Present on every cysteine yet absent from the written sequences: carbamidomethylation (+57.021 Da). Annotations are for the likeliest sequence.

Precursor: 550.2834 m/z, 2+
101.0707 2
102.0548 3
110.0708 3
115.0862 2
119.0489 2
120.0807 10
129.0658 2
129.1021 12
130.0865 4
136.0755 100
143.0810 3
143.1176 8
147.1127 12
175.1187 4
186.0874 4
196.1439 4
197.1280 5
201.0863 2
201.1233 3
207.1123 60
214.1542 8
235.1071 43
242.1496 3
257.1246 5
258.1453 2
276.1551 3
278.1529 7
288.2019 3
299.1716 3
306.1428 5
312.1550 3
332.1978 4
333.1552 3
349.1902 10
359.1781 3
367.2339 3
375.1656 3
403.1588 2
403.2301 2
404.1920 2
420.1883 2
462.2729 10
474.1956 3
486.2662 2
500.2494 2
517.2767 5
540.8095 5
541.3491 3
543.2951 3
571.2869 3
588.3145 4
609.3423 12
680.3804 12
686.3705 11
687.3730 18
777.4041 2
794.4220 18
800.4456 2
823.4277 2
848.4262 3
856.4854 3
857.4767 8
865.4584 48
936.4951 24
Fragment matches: 147.1127 = y1, 278.1529 = y2, 349.1902 = y3, 462.2729 = y4, 609.3423 = y5, 680.3804 = y6, 794.4220 = y7, 865.4584 = y8, 936.4951 = y9, 235.1071 = b2, 306.1428 = b3, 420.1883 = b4, 129.1021 = y1-H2O, 130.0865 = y1-NH3, 848.4262 = y8-NH3, 403.1588 = b4-NH3, 474.1956 = b5-NH3, 207.1123 = a2, 115.0862 = int AA-CO, 143.0810 = int AA, 186.0874 = int AN, 257.1246 = int AAN, 332.1978 = int AFL, 333.1552 = int NAF, 403.2301 = int AFLA, 404.1920 = int ANAF, 120.0807 = imm(F), 136.0755 = imm(Y)
Ranked matches:
* YAANAFLAMK, 99%
PTMs: none
Monoisotopic mass: 1098.5532 Da
Mass error: -0.9 ppm
Measured neutral mass: 1098.552 Da

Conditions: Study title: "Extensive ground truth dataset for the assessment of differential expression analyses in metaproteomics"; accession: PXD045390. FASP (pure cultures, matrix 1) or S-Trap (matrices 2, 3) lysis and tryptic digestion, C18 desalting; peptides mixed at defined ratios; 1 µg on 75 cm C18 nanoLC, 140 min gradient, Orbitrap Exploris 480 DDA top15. The proteins were cleaved with trypsin. Tandem mass spectra were obtained on Orbitrap Exploris 480 by means of HCD fragmentation.